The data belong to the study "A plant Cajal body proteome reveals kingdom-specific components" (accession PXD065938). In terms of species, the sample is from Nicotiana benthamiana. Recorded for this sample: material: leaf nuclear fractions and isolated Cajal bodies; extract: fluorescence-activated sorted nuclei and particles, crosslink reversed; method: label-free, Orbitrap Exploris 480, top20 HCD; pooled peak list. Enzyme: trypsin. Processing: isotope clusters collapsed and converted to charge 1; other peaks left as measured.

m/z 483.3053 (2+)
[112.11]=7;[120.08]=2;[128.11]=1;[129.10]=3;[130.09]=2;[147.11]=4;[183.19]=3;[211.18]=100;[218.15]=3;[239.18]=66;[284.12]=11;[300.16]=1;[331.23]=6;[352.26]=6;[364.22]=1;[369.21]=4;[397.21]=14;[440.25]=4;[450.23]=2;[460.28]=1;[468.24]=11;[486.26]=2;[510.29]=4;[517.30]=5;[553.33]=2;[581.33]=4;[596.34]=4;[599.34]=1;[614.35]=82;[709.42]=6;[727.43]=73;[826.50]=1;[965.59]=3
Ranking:
#1 (+26)-LVLPGELAK | very likely, 85%
PTMs: an acetaldehyde adduct on the N-terminus
Calculated monoisotopic mass: 964.5957 Da
Precursor error: +0.3 ppm
Matched intensity: 93%
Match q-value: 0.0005
Order not shown by the fragments: none
Fragment annotation: 112.11 (a1) | 129.10 (y1-H2O) | 130.09 (y1-NH3) | 147.11 (y1) | 211.18 (a2) | 218.15 (y2) | 239.18 (b2) | 284.12 (int. PGE) | 300.16 (int. GEL) | 331.23 (y3) | 352.26 (b3) | 364.22 (y7²⁺) | 397.21 (int. LPGE) | 460.28 (y4) | 468.24 (int. PGELA) | 517.30 (y5) | 596.34 (y6-H2O) | 614.35 (y6) | 709.42 (y7-H2O) | 727.43 (y7) | 826.50 (y8)